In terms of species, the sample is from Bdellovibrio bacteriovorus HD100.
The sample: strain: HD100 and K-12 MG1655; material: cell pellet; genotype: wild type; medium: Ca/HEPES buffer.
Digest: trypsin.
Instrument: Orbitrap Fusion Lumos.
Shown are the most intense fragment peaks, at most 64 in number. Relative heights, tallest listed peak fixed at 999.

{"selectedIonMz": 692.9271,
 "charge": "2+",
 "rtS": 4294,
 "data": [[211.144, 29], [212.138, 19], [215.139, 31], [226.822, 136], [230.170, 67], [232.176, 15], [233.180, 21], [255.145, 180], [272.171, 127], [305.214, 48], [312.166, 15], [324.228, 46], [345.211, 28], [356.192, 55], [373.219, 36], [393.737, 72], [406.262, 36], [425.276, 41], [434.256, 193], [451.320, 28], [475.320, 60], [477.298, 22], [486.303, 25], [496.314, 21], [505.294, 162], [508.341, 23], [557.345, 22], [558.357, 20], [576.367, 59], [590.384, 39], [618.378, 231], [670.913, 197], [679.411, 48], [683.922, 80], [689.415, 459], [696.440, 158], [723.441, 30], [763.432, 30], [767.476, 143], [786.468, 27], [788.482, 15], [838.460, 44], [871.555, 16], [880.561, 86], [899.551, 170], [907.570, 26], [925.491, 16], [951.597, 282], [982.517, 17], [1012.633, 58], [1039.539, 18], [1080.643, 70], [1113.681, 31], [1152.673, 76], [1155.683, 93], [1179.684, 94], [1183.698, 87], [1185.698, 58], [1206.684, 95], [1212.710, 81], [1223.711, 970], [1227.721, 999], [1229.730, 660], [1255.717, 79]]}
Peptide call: (+304.21)-EAIAPLLTPR
Chance of being right: 0.99
Modifications: a TMTpro tag on the N-terminus
Formula: C57[13C]7H110N14[15N]2O17
Monoisotopic mass: 1383.8410 Da
Bonds covered: 8 of 9
Protein match: Phosphatidylglycerol--prolipoprotein diacylglyceryl transferase (lgt, P60967)
Organism: Bdellovibrio bacteriovorus
Measured neutral mass: 1383.840 Da
Order taken from the database: P9-R10
Fragment annotation: b4 (689.415), y9 (951.597), b3 (618.378), b1 (434.256), y2-NH3 (255.145), b6 (899.551), b2 (505.294), y6 (696.440), y7 (767.476), y2 (272.171), y8 (880.561), precursor-H2O++ (683.922), b7 (1012.633), y3-NH3 (356.192), y6-NH3 (679.411), whole tag (305.214), int PLL (324.228), int PLLT (425.276), a3 (590.384), y3 (373.219), a1 (406.262), b8 (1113.681), b5 (786.468), y4 (486.303), a2 (477.298), a6 (871.555)